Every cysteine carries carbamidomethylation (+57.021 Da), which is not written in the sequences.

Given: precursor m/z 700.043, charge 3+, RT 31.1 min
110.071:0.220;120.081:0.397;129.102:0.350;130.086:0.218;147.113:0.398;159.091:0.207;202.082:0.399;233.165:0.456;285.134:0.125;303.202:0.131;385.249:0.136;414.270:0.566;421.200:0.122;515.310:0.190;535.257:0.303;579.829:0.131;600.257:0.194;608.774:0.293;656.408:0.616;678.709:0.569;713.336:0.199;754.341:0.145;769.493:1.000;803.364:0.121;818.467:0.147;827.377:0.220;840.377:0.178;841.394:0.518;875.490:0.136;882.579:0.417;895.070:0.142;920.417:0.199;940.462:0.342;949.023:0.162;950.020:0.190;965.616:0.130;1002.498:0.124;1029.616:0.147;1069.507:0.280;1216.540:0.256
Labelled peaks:
- y7, 769.493
- y6, 656.408
- prec-CH4SO³⁺, 678.709
- y4, 414.270
- b7, 841.394
- y8, 882.579
- b2, 202.082
- y1, 147.113
- immonium F, 120.081
- y1-H2O, 129.102
- b8, 940.462
- b9²⁺, 535.257
- b10²⁺, 608.774
- b9, 1069.507
- b10, 1216.540
- immonium H, 110.071
- y1-NH3, 130.086
- b6, 713.336
- b5, 600.257
- y9²⁺, 515.310
- y16²⁺, 949.023
- y9, 1029.616
- y14²⁺, 818.467
- y15²⁺, 875.490
- y7²⁺, 385.249
- y10²⁺, 579.829
- y9-CH4SO, 965.616
- b7²⁺, 421.200
Peptide: SNFNHLQVEM[Oxidation]ILNKPGLK [0.99]
Mods: oxidation on M10
Source protein: Aldo-keto reductase family 1 member B1 (AKR1B1, P15121)
Location: 160-177
Observed mass: 2097.107 Da
Order taken from the database: S1-N2, N13-K14, P15-L17

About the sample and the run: Sample organism: Homo sapiens. Fragmented using HCD.